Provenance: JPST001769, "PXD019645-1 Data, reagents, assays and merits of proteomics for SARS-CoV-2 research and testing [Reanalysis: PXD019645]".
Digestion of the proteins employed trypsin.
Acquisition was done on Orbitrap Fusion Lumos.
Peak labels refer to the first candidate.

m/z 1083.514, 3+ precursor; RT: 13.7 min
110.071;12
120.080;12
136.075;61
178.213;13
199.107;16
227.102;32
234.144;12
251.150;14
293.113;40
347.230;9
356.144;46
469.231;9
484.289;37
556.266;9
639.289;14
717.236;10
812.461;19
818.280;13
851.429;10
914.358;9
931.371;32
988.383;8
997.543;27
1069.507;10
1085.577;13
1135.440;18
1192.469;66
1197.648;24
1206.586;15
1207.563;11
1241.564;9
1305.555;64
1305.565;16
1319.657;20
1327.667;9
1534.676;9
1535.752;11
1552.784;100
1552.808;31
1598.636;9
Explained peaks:
234.144 → y2 +SK
347.230 → y3 +L
484.289 → y4 +H
812.461 → y7 +TNI
997.543 → y9 +GQ
1197.648 → y11 +LS
1552.808 → y14 +PEE
717.236 → b6
818.280 → b7 +T
931.371 → b8 +I
988.383 → b9 +G
1135.440 → b10 +F
1192.469 → b11 +G
1305.565 → b12 +I
1535.752 → y14-NH3
1241.564 → b12-CH4SO
199.107 → internal PE-CO
227.102 → internal PE
251.150 → internal IH
293.113 → internal YE
356.144 → internal PEE
469.231 → internal PEEL
110.071 → imm H
120.080 → imm F
136.075 → imm Y
Suggested sequence: MGEDM(ox)HTIGFGIYEVPEELSGQTNIHLSK - low; alternatively M(ox)GEDMHTIGFGIYEVPEELSGQTNIHLSK - very low
The fragments leave the site open.
Neutral mass: 3247.520 Da